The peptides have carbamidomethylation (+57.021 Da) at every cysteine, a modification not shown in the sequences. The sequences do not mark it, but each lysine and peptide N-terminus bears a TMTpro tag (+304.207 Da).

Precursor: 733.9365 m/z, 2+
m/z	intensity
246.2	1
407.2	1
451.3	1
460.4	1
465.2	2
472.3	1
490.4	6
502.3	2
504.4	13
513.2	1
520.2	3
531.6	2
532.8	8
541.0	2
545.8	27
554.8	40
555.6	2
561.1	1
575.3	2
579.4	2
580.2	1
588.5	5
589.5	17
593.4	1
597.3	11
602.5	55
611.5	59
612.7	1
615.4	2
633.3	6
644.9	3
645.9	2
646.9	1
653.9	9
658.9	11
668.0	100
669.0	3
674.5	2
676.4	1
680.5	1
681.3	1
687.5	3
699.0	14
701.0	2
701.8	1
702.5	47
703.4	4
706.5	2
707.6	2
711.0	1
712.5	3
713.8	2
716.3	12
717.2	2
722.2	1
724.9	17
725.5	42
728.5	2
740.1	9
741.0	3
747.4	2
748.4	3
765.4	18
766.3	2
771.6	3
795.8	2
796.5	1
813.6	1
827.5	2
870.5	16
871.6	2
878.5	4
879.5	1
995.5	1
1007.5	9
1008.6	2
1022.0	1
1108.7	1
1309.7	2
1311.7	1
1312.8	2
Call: GQVLPAHTLLN, secure, 99%
Calculated mass: 1465.8578 Da; Error: +0.5 ppm; Intensity explained: 71%; Bonds covered: 8 of 10; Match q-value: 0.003; Organism: Homo sapiens; Precursor neutral mass: 1465.858 Da
Peak labels: b2 490.4; b7++ 504.4; b8-H2O++ 545.8; b8++ 554.8; b3 589.5; y5 597.3; b9-H2O++ 602.5; b9++ 611.5; b10-H2O++ 658.9; b10++ 668.0; a4 674.5; b4 702.5; b4 isotope 703.4; parent-H2O++ 724.9; y7-NH3 748.4; y7 765.4; y7 isotope 766.3; b6 870.5; b6 isotope 871.6; y8 878.5; y8 isotope 879.5; b7 1007.5; b7 isotope 1008.6

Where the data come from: Origin (species): Homo sapiens. Recorded for this sample: strain: HEK293; material: streptavidin pulldown of cell lysate; extract: biotinylated proteins (BASU proximity labelling, streptavidin enrichment); mixed conditions: ZIKV sfRNA-BoxB or control RNA motif, Zika virus or mock infection. Proteolysis: trypsin. Instrument: Q Exactive HF; fragmentation: CID. Fragments were measured at unit resolution, so match them within 0.5 m/z.